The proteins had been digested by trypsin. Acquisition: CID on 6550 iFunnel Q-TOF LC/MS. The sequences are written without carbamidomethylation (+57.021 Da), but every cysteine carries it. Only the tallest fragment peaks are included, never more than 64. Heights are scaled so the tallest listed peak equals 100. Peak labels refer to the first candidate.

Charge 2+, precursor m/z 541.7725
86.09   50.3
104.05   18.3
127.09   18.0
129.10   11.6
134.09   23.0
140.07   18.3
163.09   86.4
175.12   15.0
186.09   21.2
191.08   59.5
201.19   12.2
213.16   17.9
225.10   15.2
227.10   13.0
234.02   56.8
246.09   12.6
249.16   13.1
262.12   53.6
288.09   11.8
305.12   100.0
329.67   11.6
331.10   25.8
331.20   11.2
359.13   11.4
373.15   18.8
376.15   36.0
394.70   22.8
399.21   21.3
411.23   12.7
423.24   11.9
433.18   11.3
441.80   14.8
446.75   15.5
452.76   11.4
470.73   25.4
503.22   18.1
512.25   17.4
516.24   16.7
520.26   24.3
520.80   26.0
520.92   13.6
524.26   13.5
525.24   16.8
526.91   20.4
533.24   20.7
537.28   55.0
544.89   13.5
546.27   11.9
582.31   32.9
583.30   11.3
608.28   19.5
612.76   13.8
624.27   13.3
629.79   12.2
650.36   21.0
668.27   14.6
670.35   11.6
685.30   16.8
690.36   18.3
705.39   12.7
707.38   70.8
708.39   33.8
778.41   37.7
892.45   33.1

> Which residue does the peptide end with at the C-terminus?
The residue is arginine (R).

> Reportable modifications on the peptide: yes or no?
Yes; carbamylation on the N-terminus.

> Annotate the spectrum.
175.12 -> y1+ +R, 423.24 -> y3+ +FT, 537.28 -> y4+ +N, 650.36 -> y5+ +L, 707.38 -> y6+ +G, 778.41 -> y7+ +A, 892.45 -> y8+ +N, 191.08 -> b1+ +(+43.01)-F, 305.12 -> b2+ +N, 376.15 -> b3+ +A, 433.18 -> b4+ +G, 546.27 -> b5+ +L, 520.26 -> y4-NH3+, 690.36 -> y6-NH3+, 288.09 -> b2-NH3+, 359.13 -> b3-NH3+, 163.09 -> a1+, 262.12 -> int NF, 86.09 -> imm(L/I)

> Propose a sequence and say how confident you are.
* (+43.01)-FNAGLNFTR | 0.85
* anything else | 0.15

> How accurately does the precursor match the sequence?
The computed m/z is 541.7725; the error is therefore 0.0 ppm.